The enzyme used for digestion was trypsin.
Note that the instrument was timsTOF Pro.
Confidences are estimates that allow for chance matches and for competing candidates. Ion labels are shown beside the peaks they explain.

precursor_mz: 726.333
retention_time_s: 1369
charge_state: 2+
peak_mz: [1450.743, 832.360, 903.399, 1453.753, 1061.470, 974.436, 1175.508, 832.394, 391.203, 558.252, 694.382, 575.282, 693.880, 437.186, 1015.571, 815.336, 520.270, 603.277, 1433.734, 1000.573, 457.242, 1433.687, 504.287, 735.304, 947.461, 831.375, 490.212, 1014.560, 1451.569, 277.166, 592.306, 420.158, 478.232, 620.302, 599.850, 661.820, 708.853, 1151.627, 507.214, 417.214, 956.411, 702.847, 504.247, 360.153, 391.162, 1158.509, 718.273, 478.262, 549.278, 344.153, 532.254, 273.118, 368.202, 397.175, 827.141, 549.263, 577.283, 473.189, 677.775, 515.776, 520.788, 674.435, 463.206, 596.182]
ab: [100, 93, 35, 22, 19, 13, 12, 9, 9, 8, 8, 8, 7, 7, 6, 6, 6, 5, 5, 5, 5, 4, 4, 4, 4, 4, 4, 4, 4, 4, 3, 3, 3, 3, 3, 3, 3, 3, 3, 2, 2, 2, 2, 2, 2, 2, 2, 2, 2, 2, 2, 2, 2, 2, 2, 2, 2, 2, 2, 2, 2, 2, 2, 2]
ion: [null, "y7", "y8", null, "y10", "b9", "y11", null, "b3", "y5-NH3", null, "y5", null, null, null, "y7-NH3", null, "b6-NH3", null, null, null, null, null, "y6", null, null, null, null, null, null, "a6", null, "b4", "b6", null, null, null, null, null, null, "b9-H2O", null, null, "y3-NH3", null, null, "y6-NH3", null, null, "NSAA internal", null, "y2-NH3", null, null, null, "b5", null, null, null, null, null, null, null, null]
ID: LYNSAAPC(cam)PTSDR
ID confidence: almost certain, 99%
Could also be: nothing close
Mods: carbamidomethylation on C8
Calculated monoisotopic mass: 1450.6511 Da
Share of listed intensity explained: 47%
Backbone bonds with an ion: 8 of 12
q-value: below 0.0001